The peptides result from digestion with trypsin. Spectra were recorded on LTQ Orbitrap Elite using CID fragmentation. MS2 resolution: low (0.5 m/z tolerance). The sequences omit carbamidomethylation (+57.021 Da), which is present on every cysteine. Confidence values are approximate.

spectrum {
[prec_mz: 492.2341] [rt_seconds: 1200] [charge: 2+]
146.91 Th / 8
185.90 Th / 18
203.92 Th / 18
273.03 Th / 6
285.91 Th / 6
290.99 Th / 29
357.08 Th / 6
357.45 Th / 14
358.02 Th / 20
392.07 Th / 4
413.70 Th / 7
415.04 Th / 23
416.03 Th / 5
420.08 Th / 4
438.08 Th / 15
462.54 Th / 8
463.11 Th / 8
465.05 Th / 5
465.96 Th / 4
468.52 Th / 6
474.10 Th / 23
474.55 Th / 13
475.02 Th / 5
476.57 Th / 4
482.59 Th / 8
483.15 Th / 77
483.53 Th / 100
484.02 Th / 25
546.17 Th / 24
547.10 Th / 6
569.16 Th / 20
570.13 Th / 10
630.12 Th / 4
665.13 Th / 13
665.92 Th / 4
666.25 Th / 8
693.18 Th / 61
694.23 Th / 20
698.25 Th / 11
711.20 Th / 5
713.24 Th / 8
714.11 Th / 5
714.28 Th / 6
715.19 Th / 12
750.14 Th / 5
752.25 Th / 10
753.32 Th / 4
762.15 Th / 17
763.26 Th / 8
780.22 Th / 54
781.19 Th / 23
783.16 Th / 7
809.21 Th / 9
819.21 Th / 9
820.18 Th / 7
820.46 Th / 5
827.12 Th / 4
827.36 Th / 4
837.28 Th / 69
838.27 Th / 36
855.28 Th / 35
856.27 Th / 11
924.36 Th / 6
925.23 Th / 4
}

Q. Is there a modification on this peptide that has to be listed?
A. No reportable modification.

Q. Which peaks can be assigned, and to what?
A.
y(1)	146.91
y(2)	203.92
y(3)	290.99
y(4)	438.08
y(5)	569.16
y(6)	698.25
y(7)	827.36
b(2)	285.91
b(3)	415.04
b(4)	546.17
b(5)	693.18
b(6)	780.22
b(7)	837.28
y(3)-H2O	273.03
y(4)-H2O	420.08
b(6)-H2O	762.15
b(7)-H2O	819.21
a(6)	752.25
y(7)-H2O or a(7)	809.21
precursor-H2O++	483.53
b(3) iso1	416.03
b(4) iso1	547.10
y(5) iso1	570.13
b(5) iso1	694.23
b(6) iso1	781.19
b(7) iso1	838.27

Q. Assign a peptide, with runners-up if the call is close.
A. REEMFSGK
ID confidence: very high

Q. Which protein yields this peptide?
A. Glucose-6-phosphate isomerase (pgi, B5ZNS9, Rhizobium leguminosarum), residues 71 to 78; number of other genes with the same peptide: 1.

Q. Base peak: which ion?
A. m/z 483.53: precursor-H2O++, the whole peptide after loss of water.

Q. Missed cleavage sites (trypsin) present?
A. After R1; 1 in total.